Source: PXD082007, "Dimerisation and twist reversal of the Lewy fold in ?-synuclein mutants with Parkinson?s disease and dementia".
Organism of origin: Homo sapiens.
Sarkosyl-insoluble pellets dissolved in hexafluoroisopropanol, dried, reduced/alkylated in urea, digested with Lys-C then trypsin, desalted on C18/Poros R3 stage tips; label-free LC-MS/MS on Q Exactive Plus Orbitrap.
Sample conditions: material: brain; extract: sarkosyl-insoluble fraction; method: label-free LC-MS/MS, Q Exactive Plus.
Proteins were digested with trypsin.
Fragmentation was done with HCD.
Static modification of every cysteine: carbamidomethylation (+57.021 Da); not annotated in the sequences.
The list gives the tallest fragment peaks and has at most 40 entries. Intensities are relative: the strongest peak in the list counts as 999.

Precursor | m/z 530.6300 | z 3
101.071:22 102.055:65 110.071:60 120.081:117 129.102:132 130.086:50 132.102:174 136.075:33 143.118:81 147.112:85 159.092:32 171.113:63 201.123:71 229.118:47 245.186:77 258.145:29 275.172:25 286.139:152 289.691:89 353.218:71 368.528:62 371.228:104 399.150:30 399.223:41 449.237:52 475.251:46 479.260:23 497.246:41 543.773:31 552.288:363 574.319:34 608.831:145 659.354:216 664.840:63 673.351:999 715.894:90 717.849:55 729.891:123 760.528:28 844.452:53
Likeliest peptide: RNPEVRHVDLEIL (strong)
Molecular formula: C69H116N22O21; Calculated monoisotopic mass: 1588.8685 Da; Explained intensity: 55%; Bonds covered: 5 of 12; Protein: Proton-coupled zinc antiporter SLC30A9, mitochondrial (SLC30A9, Q6PML9); Position in protein: 556-568; Measured neutral mass: 1588.868 Da
Ions assigned:
m/z 102.055: Imm-E
m/z 110.071: Imm-H
m/z 132.102: y1
m/z 201.123: int(EV-CO)
m/z 229.118: int(EV)
m/z 245.186: y2
m/z 497.246: b4
m/z 543.773: b9-NH3^2
m/z 552.288: b9^2
m/z 608.831: b10^2
m/z 664.840: b11-NH3^2
m/z 673.351: b11^2
m/z 729.891: b12^2